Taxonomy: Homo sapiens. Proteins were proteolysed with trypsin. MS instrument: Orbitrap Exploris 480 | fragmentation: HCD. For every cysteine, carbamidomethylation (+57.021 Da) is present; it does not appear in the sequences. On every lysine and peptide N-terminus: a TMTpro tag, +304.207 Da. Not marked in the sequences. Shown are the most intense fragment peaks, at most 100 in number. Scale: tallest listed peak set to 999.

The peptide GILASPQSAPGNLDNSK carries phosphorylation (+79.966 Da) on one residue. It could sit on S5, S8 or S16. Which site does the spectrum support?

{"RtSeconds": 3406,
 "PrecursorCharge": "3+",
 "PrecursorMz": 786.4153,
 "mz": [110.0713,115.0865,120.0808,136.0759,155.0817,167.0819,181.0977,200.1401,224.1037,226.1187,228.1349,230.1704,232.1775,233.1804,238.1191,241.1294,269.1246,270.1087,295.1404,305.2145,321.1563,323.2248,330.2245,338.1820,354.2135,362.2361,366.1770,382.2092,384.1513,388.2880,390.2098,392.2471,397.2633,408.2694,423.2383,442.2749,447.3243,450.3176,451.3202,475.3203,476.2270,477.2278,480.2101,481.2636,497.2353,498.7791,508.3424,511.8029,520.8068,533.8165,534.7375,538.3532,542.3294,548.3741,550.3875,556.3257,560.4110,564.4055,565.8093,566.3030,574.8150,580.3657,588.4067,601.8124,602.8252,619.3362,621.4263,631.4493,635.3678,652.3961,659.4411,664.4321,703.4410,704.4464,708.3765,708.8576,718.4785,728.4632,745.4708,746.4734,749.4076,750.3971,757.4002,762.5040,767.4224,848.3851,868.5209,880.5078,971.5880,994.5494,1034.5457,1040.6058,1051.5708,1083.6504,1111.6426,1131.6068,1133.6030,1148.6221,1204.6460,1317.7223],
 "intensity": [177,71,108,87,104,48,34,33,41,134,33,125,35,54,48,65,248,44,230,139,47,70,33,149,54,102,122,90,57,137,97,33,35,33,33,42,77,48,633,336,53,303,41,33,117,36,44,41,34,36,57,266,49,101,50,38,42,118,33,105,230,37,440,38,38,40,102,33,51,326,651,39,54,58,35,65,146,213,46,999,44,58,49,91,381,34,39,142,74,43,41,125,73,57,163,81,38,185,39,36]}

Checked against b5 at 746.4734 and b7 at 971.5880: S8 fits, no fit for S5. The site that agrees with y2 at 538.3532, y3 at 652.3961 and y4 at 767.4224 is S8 and not S16. The modification is placed on S8, which gives GILASPQS[Phospho]APGNLDNSK.

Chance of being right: 0.99
Annotation:
- int(PG), 155.0817
- int(NL-28), 200.1401
- int(PQ), 226.1187
- int(NL), 228.1349
- int(PGN), 269.1246
- cleaved tag, 305.2145
- b1, 362.2361
- int(PGNL), 382.2092
- a2, 447.3243
- y1, 451.3202
- b2, 475.3203
- int(PGNLD), 497.2353
- y2, 538.3532
- a3, 560.4110
- y8-18^2, 565.8093
- y8-17^2, 566.3030
- y8^2, 574.8150
- b3, 588.4067
- a4, 631.4493
- y3-17, 635.3678
- y3, 652.3961
- b4, 659.4411
- a5, 718.4785
- b5-18, 728.4632
- b5, 746.4734
- y4-18, 749.4076
- y4-17, 750.3971
- y12-98^2, 757.4002
- y4, 767.4224
- y5, 880.5078
- b7, 971.5880
- y6, 994.5494
- y7-17, 1034.5457
- b8-98, 1040.6058
- y7, 1051.5708
- b9-98, 1111.6426
- y8-17, 1131.6068
- y8, 1148.6221